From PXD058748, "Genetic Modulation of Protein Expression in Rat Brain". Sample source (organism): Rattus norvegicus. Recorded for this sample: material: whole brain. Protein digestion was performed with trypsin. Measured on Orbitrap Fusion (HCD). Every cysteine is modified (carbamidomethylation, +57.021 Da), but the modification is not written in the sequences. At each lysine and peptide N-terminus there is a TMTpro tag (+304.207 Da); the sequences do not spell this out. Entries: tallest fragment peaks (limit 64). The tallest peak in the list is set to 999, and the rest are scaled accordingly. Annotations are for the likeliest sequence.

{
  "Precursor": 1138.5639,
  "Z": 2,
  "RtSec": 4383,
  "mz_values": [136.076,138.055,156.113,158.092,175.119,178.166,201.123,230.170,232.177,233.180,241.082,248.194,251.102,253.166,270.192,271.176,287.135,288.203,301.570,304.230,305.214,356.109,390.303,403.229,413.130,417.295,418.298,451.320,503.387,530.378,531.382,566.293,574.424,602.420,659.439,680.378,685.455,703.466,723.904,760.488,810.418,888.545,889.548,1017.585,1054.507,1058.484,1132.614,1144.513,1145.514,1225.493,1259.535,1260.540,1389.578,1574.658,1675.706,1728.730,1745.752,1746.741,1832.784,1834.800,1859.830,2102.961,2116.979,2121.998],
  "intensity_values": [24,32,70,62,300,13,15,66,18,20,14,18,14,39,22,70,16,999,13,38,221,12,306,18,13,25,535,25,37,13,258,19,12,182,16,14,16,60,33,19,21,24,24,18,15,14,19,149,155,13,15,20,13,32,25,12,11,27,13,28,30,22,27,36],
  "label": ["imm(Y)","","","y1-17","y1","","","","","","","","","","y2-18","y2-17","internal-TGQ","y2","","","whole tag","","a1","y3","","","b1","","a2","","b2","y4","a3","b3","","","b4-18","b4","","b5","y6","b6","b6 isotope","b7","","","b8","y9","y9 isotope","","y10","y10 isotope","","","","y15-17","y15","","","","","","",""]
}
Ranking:
* LLATGQEDSSCMLYDIR (almost certain, 99%)
Elemental formula: C90[13C]7H159N23[15N]2O33S2 | Calculated mass: 2275.1149 Da | Intensity explained: 82% | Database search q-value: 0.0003 | Organism: Rattus norvegicus | Precursor neutral mass: 2275.113 Da